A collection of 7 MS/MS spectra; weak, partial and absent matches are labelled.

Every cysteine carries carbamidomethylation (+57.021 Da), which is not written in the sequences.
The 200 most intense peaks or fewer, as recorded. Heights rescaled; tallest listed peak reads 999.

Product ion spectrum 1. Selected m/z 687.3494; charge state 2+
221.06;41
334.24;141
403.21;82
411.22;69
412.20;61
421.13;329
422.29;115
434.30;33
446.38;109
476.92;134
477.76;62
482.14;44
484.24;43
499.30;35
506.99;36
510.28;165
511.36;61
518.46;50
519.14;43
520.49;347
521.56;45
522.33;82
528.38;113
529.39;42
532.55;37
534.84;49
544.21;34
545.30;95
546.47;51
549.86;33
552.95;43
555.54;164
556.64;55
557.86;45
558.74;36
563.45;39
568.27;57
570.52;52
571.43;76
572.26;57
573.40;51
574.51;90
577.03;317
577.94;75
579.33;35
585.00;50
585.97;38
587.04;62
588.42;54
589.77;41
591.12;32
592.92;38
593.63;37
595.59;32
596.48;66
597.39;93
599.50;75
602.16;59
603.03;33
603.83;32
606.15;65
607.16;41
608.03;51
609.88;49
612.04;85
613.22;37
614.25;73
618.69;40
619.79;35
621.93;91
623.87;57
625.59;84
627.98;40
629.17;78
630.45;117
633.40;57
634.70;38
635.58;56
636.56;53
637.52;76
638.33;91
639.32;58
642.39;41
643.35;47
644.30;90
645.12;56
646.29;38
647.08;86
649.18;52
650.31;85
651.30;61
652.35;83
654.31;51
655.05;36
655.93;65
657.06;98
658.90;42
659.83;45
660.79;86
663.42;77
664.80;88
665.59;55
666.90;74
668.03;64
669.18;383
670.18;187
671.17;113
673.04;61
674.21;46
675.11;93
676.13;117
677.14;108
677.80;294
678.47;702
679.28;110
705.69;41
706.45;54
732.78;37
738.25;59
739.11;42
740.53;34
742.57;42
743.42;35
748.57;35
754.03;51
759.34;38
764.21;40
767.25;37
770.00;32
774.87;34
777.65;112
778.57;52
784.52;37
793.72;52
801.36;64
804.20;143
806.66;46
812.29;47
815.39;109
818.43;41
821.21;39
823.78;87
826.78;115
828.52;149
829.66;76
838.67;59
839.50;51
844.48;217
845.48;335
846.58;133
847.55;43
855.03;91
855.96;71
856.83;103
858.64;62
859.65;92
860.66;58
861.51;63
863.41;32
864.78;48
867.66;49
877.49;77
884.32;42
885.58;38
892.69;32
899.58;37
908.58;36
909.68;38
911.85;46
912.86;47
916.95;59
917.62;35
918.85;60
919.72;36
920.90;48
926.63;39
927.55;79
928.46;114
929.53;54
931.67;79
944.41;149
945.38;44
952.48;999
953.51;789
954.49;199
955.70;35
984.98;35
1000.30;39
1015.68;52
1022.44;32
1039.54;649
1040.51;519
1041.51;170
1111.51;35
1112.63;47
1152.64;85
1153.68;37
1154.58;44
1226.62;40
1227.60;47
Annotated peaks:
- y4, 446.38
- y5 +V, 545.30
- y8 +PYF, 952.48
- y8²⁺, 476.92
- y9 +S, 1039.54
- y9²⁺, 520.49
- y10 +I, 1152.64
- y10²⁺, 577.03
- b2 +GY, 221.06
- b3 +I, 334.24
- b4 +S, 421.13
- b7 +PYF, 828.52
- b8 +V, 927.55
- b11 +NNA, 1226.62
- b4-H2O, 403.21
- parent-H2O²⁺, 677.80
- b4 M+1, 422.29
- b7 M+1, 829.66
- y9 M+1, 1040.51
- y10 M+1, 1153.68
Shortlist:
1. GYISPYFVNNAK picked at isotope +1 | secure, 99%
Intensity explained: 26%
Backbone bonds with an ion: 6 of 11
Observed mass: 1372.684 Da (M+1 peak)
Order taken from the database: G1-Y2, P5-F7, N9-A11

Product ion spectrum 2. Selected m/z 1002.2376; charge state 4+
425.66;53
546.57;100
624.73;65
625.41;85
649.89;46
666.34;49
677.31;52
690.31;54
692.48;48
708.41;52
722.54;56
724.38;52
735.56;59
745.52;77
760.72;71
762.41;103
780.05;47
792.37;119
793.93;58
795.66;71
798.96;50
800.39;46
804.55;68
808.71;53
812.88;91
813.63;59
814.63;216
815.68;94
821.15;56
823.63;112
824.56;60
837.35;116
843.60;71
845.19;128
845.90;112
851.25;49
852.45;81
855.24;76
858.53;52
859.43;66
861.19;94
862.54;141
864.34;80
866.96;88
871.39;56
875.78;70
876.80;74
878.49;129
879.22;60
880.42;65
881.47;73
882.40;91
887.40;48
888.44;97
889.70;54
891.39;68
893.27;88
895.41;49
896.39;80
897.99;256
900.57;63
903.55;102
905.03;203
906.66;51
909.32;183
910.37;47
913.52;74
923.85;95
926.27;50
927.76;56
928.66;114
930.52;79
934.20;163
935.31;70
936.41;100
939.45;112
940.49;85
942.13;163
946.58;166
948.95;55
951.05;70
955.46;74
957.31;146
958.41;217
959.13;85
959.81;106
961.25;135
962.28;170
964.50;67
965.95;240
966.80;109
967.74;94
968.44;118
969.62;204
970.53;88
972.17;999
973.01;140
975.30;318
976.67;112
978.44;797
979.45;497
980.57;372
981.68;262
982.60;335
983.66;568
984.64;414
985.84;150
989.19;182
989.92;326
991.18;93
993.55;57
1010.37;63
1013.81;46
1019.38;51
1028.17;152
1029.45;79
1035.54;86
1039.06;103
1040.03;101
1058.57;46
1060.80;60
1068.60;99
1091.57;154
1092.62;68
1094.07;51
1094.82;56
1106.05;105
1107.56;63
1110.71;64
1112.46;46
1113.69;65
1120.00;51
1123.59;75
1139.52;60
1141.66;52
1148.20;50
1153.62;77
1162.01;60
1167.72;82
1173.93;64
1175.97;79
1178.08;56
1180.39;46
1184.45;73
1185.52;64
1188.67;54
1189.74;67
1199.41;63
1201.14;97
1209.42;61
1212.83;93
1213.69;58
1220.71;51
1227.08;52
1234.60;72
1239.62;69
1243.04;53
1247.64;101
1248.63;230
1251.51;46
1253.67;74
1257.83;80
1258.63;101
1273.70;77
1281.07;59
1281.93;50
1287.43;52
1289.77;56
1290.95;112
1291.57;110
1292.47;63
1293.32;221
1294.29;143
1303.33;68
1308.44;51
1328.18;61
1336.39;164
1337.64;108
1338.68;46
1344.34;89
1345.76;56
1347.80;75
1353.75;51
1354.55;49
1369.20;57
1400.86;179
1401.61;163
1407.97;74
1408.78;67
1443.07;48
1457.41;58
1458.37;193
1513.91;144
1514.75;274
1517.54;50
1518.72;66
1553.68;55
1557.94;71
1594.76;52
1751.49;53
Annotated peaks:
- y6, 666.34
- y8 +TN, 881.47
- y9 +P, 978.44
- y10 +L, 1091.57
- y21²⁺, 1106.05
- b7, 800.39
- b11, 1248.63
- b18²⁺, 989.92
- b19²⁺ +V, 1039.06
- b23²⁺, 1257.83
- b24²⁺ +A, 1293.32
- b26²⁺ +SQ, 1400.86
- b27³⁺ +L, 972.17
- b28²⁺ +L, 1513.91
- y7-H2O, 762.41
- y9 M+1, 979.45
- y10 M+1, 1092.62
Shortlist:
1. FIHVSTDEVYGETEADAIVGNHEASQLLPTNPYSATK picked at isotope +2 | probable, 85%
2. none of these | outside chance, 15%
Intensity explained: 19%
Backbone bonds with an ion: 12 of 36
Observed mass: 4004.921 Da (M+2 peak)
Order taken from the database: F1-D7, E8-G11, E12-D16, A17-I18, G20-E23, S25-Q26, T30-N31, P32-K37

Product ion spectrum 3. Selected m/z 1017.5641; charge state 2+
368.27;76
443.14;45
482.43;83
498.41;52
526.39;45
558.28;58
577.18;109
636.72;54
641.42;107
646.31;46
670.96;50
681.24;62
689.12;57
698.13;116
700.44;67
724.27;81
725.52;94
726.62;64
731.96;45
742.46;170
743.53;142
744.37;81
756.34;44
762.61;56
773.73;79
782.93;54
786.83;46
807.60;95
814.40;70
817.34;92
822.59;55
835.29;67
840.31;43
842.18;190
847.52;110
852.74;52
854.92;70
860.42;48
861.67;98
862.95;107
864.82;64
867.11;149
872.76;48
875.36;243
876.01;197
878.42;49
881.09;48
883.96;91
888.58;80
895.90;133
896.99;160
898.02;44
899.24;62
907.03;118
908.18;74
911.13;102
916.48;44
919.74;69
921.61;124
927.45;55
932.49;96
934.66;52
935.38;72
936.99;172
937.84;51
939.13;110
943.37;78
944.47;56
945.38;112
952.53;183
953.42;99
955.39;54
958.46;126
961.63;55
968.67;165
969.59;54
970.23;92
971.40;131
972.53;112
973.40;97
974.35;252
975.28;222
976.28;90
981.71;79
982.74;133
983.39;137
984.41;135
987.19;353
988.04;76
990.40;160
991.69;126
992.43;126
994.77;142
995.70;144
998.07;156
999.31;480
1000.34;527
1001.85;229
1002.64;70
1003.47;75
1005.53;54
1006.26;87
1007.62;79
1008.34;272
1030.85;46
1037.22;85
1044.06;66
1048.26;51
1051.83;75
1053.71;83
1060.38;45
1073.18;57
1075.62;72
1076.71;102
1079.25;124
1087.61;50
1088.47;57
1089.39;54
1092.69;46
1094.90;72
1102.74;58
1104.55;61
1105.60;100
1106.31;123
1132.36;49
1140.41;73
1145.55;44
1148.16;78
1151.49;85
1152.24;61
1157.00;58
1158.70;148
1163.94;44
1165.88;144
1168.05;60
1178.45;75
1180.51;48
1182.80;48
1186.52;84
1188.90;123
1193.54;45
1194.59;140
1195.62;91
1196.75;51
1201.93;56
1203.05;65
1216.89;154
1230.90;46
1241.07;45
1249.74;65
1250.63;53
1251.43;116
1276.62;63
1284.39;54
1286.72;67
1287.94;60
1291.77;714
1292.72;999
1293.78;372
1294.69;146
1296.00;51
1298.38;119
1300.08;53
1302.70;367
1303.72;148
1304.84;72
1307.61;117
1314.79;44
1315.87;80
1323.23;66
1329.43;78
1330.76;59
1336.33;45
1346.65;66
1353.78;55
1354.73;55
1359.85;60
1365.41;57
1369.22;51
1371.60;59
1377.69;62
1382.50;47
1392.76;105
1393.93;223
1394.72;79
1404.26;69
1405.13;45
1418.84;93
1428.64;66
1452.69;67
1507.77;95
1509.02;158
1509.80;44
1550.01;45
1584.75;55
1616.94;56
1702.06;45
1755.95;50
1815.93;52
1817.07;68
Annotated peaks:
- y10, 1000.34
- y12 +PP, 1194.59
- y13 +P, 1291.77
- y14 +T, 1392.76
- y15 +D, 1507.77
- b5, 526.39
- b6 +D, 641.42
- b7 +T, 742.46
- b18, 1815.93
- parent-H2O²⁺, 1008.34
- y12 M+1, 1195.62
- b18 M+1, 1817.07
Shortlist:
1. LGELLDTPPPGLDEAIAIAK picked at isotope +1 | favoured, 80%
2. none of these | outside chance, 20%
Observed mass: 2033.114 Da (M+1 peak)

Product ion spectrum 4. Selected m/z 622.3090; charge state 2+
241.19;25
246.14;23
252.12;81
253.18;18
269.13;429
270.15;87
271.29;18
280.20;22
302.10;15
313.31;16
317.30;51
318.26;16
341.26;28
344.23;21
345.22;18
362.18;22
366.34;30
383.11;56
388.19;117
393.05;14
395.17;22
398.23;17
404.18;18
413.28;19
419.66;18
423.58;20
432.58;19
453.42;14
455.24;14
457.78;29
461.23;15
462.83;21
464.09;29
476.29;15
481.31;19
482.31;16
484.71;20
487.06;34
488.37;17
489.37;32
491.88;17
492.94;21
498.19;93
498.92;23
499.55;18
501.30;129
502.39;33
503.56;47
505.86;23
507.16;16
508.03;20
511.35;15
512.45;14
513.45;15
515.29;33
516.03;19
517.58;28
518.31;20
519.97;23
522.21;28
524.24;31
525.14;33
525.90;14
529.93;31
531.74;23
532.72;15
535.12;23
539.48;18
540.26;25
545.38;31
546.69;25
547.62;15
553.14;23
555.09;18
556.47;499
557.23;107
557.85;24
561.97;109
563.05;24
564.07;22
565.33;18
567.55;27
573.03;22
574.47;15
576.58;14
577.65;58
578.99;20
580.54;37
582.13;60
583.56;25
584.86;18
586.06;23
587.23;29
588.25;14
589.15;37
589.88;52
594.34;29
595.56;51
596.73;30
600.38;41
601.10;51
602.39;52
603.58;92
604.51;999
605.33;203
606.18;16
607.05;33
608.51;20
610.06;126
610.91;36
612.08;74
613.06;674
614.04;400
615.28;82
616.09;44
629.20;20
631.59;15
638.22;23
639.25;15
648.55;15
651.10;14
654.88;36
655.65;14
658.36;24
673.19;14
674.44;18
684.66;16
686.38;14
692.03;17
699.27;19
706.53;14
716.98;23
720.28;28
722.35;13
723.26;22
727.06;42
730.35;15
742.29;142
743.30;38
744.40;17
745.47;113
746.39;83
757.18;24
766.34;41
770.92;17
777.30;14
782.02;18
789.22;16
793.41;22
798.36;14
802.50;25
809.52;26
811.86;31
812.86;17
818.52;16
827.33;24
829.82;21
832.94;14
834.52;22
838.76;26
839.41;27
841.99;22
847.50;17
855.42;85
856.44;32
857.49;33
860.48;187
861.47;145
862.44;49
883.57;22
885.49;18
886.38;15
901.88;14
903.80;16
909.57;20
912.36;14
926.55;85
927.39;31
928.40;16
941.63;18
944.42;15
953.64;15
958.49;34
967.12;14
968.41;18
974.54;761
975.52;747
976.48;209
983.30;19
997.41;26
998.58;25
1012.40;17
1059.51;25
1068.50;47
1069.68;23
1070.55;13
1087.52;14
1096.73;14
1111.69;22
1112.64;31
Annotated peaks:
- y2 +AR, 246.14
- y3 +A, 317.30
- y4 +A, 388.19
- y5 +L, 501.30
- y7 +ML, 745.47
- y8 +D, 860.48
- y9 +N, 974.54
- y10²⁺ +H, 556.47
- b2 +MH, 269.13
- b3 +N, 383.11
- b4 +D, 498.19
- b5 +M, 629.20
- b6 +L, 742.29
- b7 +L, 855.42
- b8 +A, 926.55
- b9 +A, 997.41
- b10 +A, 1068.50
- b2-NH3, 252.12
- a2, 241.19
- parent-H2O²⁺, 613.06
- y5 M+1, 502.39
- b6 M+1, 743.30
- b7 M+1, 856.44
- b8 M+1, 927.39
- b10 M+1, 1069.68
Shortlist:
1. MHNDMLLAAAR picked at isotope +1 | secure, 99%
Intensity explained: 35%
Backbone bonds with an ion: 10 of 10
Observed mass: 1242.603 Da (M+1 peak)
Order taken from the database: none

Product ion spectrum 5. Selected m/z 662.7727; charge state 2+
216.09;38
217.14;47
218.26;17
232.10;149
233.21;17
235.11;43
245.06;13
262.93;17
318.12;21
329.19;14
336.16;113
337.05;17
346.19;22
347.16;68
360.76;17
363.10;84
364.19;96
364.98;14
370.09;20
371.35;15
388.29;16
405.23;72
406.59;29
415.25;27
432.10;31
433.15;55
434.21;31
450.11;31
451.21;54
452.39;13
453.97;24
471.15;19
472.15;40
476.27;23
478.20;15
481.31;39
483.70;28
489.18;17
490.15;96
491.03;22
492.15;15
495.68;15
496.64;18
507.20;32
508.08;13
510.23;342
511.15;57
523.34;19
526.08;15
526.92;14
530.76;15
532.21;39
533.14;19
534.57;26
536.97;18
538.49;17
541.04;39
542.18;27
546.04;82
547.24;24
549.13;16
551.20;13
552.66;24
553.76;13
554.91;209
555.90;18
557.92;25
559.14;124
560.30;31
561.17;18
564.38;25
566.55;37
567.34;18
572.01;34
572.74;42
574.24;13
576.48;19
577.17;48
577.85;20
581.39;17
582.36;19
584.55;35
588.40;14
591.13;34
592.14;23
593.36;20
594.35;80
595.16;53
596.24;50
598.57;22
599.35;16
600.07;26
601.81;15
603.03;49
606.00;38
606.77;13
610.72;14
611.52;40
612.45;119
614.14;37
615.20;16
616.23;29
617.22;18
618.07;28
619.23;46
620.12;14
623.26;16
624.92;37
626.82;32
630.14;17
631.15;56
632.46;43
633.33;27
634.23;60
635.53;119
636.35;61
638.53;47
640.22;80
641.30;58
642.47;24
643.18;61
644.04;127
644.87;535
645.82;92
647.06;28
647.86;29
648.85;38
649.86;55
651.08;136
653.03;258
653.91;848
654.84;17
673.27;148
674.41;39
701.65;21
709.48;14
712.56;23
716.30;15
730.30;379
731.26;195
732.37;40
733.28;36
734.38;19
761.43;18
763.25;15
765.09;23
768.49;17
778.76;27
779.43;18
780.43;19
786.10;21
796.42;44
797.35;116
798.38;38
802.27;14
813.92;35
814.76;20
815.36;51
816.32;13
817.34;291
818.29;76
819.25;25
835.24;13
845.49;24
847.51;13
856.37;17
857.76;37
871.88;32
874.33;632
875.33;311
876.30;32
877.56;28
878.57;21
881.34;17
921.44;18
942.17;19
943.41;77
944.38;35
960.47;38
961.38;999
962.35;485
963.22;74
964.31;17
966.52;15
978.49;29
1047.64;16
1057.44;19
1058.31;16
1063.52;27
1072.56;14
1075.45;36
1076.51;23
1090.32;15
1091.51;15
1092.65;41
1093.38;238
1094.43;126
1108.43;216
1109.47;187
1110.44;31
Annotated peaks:
- y2 +GR, 232.10
- y4 +YD, 510.23
- y5 +Y, 673.27
- y6 +G, 730.30
- y7 +S, 817.34
- y8 +G, 874.33
- y9 +S, 961.38
- y10 +F, 1108.43
- y10²⁺, 554.91
- y11²⁺ +N[Deamidated], 612.45
- b2 +TN[Deamidated], 217.14
- b3 +F, 364.19
- b4 +S, 451.21
- b8, 815.36
- b10 +YD, 1093.38
- y9-H2O, 943.41
- b3-H2O, 346.19
- b4-H2O, 433.15
- b5-H2O, 490.15
- b6-H2O, 577.17
- b7-H2O, 634.23
- b8-H2O, 797.35
- b10-H2O, 1075.45
- a3, 336.16
- parent-H2O²⁺, 653.91
- b4 M+1, 452.39
- b5-H2O M+1, 491.03
- y4 M+1, 511.15
- y5 M+1, 674.41
- y6 M+1, 731.26
- b8-H2O M+1, 798.38
- b8 M+1, 816.32
- y7 M+1, 818.29
- y8 M+1, 875.33
- y9 M+1, 962.35
- b10-H2O M+1, 1076.51
- b10 M+1, 1094.43
- y10 M+1, 1109.47
Shortlist:
1. TN[Deamidated]FSGSGYYDGR | probable, 95%
Precursor error: -4.5 ppm
Intensity explained: 55%
Backbone bonds with an ion: 9 of 11
Observed mass: 1323.531 Da
Order taken from the database: Y9-D10, G11-R12

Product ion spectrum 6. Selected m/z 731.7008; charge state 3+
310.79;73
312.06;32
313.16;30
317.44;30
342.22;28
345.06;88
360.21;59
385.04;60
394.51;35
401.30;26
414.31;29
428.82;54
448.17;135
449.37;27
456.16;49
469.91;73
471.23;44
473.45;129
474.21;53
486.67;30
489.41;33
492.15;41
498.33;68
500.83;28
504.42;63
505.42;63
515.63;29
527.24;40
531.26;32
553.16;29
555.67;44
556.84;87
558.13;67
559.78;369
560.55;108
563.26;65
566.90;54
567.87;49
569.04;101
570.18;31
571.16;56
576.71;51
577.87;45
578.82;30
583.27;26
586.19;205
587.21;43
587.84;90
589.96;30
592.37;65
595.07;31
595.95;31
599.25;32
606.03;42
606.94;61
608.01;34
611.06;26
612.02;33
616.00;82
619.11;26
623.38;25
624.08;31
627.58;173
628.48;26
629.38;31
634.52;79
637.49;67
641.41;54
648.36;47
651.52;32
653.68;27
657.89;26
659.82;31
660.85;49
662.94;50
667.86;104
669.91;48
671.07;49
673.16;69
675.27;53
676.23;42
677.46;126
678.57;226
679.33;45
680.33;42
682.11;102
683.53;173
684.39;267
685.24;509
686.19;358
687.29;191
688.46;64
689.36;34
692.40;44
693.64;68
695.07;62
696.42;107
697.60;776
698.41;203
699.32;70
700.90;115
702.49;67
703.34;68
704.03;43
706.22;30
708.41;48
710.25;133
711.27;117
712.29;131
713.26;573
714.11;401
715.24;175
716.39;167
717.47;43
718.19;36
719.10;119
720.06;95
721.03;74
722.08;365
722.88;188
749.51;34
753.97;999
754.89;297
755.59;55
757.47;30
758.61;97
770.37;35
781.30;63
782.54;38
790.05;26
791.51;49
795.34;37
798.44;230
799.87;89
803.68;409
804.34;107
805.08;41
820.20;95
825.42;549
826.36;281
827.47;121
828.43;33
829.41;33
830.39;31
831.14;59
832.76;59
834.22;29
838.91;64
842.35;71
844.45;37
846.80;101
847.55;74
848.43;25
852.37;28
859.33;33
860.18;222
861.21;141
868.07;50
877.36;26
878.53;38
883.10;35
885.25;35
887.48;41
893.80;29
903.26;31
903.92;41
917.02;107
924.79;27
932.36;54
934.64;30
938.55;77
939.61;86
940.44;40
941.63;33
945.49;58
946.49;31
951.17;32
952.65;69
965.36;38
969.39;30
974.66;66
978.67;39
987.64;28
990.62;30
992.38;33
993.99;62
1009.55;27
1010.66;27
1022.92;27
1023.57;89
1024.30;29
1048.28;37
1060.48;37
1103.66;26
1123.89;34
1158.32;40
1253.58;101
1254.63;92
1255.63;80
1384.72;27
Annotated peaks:
- y4, 448.17
- y5 +D, 563.26
- y7 +FD, 825.42
- y8 +L, 938.55
- y9 +A, 1009.55
- y13²⁺, 697.60
- y14²⁺ +L, 753.97
- y15²⁺ +V, 803.68
- y16²⁺ +L, 860.18
- b3 +DED, 360.21
- b5 +LL, 586.19
- b6 +V, 685.24
- b7 +L, 798.44
- b12, 1253.58
- b12²⁺, 627.58
- b5 M+1, 587.21
- y7 M+1, 826.36
- b12 M+1, 1254.63
Shortlist:
1. DEDLLVLPTDAALFDDPGFK picked at isotope +2 | secure, 99%
Intensity explained: 28%
Backbone bonds with an ion: 10 of 19
Observed mass: 2192.081 Da (M+2 peak)
Order taken from the database: D1-D3, P8-A11, F14-D15, P17-K20

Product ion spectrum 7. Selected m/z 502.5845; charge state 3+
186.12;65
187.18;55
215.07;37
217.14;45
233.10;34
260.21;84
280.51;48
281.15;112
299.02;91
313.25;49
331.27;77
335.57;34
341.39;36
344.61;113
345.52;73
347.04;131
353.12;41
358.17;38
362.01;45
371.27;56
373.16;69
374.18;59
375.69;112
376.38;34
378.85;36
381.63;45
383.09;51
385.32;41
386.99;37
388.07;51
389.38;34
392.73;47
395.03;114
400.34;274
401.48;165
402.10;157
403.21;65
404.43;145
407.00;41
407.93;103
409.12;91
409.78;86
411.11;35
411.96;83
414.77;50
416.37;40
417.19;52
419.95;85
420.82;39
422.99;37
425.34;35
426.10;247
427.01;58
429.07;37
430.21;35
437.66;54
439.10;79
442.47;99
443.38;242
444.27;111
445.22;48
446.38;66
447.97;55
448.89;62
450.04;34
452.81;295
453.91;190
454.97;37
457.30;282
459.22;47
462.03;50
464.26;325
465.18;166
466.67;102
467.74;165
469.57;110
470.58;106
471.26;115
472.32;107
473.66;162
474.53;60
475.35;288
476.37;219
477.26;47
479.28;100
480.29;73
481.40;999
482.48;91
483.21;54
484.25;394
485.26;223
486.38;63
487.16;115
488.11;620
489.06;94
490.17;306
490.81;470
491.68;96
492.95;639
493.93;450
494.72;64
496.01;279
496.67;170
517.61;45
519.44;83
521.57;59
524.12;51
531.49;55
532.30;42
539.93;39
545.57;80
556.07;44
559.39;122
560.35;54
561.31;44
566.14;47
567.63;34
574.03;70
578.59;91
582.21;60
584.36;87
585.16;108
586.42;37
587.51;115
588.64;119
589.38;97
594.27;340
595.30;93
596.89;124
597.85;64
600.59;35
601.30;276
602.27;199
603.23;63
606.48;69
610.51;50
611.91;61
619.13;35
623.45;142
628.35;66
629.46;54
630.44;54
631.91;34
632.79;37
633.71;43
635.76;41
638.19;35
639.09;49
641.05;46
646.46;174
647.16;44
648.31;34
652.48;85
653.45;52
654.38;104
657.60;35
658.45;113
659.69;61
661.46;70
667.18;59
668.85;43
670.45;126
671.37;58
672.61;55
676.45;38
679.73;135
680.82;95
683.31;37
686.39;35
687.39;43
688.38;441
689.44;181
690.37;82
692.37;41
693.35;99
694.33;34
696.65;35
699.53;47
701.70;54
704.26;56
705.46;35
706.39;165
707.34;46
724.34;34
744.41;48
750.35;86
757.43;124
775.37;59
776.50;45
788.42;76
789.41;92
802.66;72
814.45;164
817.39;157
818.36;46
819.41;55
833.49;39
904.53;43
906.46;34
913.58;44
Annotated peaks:
- y2 +LK, 260.21
- y3 +A, 331.27
- y5 +DL, 559.39
- y8 +SEE, 904.53
- y8²⁺, 452.81
- b3 +KDE, 373.16
- b4 +D, 488.11
- b5 +L, 601.30
- b8²⁺ +SEE, 473.66
- b11²⁺ +DLA, 623.45
- y6²⁺ or b6²⁺, 344.61
- y6 or b6, 688.38
- y7 or b7, 817.39
- b4 M+1, 489.06
- y5 M+1, 560.35
Shortlist:
1. KDEDLSEEDLALK picked at isotope +1 | secure, 99%
Intensity explained: 13%
Backbone bonds with an ion: 6 of 12
Observed mass: 1504.732 Da (M+1 peak)
Order taken from the database: K1-E3, S6-E8, D9-L10, L12-K13

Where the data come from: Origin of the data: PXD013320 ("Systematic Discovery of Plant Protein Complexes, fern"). Sample organism: Ceratopteris richardii. The peptides result from digestion with trypsin. Instrument: Orbitrap Fusion. Low-resolution MS/MS; allow 0.5 m/z on fragment masses.